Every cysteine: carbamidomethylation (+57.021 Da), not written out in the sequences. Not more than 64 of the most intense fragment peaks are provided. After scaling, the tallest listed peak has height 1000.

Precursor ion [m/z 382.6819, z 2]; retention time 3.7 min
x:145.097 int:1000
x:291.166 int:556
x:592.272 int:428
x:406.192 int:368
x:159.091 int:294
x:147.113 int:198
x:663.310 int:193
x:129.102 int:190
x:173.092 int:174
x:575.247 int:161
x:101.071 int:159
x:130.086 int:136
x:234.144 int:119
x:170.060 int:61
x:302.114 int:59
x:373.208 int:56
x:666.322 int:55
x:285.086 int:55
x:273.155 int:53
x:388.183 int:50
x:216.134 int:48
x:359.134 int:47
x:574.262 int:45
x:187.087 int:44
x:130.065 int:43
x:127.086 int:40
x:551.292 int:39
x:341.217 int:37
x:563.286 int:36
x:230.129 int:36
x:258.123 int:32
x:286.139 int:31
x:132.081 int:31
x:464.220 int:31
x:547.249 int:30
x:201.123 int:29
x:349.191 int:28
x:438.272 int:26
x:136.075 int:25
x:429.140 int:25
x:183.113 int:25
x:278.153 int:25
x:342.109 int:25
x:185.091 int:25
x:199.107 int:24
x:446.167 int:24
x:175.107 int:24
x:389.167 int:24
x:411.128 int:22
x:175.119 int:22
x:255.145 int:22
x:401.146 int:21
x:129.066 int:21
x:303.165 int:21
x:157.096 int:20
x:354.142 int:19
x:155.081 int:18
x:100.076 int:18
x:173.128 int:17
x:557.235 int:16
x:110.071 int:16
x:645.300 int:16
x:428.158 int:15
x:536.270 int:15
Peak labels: 147.113 (y1+), 234.144 (y2+), 291.166 (y3+), 406.192 (y4+), 592.272 (y5+), 663.310 (y6+), 173.092 (b2+), 129.102 (y1-H2O+), 130.086 (y1-NH3+), 216.134 (y2-H2O+), 273.155 (y3-H2O+), 388.183 (y4-H2O+), 389.167 (y4-NH3+), 574.262 (y5-H2O+), 575.247 (y5-NH3+), 645.300 (y6-H2O+), 155.081 (b2-H2O+), 145.097 (a2+), 230.129 (internal AW-CO), 258.123 (internal AW), 302.114 (internal WD), 359.134 (internal WDG), 446.167 (internal WDGS), 159.091 (imm W)
Best candidate: TAWDGSK
ID confidence: almost certain, 99%
Alternative assignments: none close
Chemical formula: C33H49N9O12 | Error: -1.1 ppm | Matched intensity: 77% | Bonds covered: 6 of 6 | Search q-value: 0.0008 | Observed mass: 763.349 Da

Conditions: For digestion, trypsin was used. Run on Orbitrap Fusion Lumos.